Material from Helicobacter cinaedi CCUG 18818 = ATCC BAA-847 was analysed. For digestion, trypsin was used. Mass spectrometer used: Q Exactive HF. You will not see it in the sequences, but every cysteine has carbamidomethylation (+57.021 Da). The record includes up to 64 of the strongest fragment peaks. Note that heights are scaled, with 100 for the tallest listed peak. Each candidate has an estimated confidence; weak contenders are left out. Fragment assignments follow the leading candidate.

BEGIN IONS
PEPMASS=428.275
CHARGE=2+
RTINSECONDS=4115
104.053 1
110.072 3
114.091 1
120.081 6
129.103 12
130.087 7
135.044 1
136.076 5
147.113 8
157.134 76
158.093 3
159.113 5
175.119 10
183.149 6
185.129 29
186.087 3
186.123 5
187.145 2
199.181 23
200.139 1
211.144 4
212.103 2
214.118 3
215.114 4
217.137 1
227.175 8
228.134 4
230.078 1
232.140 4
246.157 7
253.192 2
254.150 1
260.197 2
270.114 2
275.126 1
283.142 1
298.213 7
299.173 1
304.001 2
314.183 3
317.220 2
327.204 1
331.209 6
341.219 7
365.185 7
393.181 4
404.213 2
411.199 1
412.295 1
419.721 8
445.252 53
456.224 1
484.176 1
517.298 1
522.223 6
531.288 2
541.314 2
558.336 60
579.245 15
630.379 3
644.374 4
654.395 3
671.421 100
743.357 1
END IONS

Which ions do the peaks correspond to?
175.119 (y1 +R) | 232.140 (y2 +G) | 331.209 (y3 +V) | 445.252 (y4 +N) | 558.336 (y5 +I) | 671.421 (y6 +L) | 185.129 (b2 +AI) | 298.213 (b3 +L) | 158.093 (y1-NH3) | 215.114 (y2-NH3) | 314.183 (y3-NH3) | 541.314 (y5-NH3) | 654.395 (y6-NH3) | 157.134 (a2) | 186.123 (internal NV-CO) | 199.181 (internal IL-CO) | 200.139 (internal IN-CO) | 214.118 (internal NV) | 227.175 (internal IL) | 228.134 (internal IN) | 327.204 (internal INV) | 341.219 (internal LIN)

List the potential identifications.
AILINVGR, very high, 99%

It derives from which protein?
4-phosphoerythronate dehydrogenase (pdxB, A0ABN0B835), residues 227 to 234 (shared; other genes: 1).

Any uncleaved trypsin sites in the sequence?
No.

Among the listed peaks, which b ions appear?
b2 and b3.

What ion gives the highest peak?
The peak at m/z 671.421 is assigned to y6, which represents the last 6 residues (LINVGR), charge 1+.